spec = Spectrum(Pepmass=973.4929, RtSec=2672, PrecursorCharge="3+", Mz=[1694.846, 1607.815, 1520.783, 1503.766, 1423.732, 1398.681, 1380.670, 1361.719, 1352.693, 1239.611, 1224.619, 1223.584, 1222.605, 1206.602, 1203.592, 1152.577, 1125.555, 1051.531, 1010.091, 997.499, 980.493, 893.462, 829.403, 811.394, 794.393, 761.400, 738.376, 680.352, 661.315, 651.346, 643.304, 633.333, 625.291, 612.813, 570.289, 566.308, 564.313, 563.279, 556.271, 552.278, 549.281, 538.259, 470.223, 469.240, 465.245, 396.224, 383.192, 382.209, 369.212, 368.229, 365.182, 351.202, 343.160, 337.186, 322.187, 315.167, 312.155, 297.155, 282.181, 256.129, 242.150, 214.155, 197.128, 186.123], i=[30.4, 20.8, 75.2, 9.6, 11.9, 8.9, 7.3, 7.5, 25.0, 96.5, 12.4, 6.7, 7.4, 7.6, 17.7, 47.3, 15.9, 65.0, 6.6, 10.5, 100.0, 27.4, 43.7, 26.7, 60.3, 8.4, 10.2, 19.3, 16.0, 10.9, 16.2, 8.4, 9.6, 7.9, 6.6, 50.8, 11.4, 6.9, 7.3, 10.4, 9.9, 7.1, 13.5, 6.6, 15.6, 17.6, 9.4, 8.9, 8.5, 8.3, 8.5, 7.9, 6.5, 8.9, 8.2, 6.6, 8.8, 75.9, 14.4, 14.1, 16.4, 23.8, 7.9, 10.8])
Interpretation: QISASSSPAPAQVSSPALSTASVNNPFFR
Probability correct: 99%
Molecular formula: C127H200N36O43
Calculated mass: 2917.4570 Da
Mass error: -0.0 ppm
Share of listed intensity explained: 87%
Cleavages seen: 19 of 28
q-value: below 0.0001
Protein: Putative calcium ion binding protein (CTHT_0015240, G0S1Y0)
Location: 697-725
Neutral mass: 2917.457 Da
Order not shown by the fragments: Q1-I2, S3-S7, P8-A9, P10-A11, P26-F27, F28-R29
Peak annotations:
214.155,a2
242.150,b2
256.129,internal SPA
282.181,internal PAL
297.155,internal PAQ
312.155,b3-NH3
315.167,internal QVS
322.187,y2
337.186,internal PAPA
343.160,internal SSPA
369.212,internal SPAL
382.209,b4-H2O
383.192,b4-NH3
396.224,internal PAQV
465.245,internal PAPAQ
469.240,b5-H2O
470.223,b5-NH3
549.281,y4-NH3
556.271,b6-H2O
564.313,internal PAPAQV
566.308,y4
570.289,internal PAQVSS
643.304,b7-H2O
661.315,b7
680.352,y5
794.393,y6
811.394,b9-H2O
829.403,b9
893.462,y7
980.493,y8
997.499,b11
1051.531,y9
1125.555,b12
1152.577,y10
1206.602,b13-H2O
1224.619,b13
1239.611,y11
1352.693,y12
1380.670,b15-H2O
1398.681,b15
1423.732,y13
1503.766,y14-NH3
1520.783,y14
1607.815,y15
1694.846,y16

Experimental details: The sample is from Thermochaetoides thermophila. The sample: material: purified mitochondrial complex I. Proteolysis: trypsin. The fragmentation method was HCD, and the measurements were made on Orbitrap Fusion Lumos.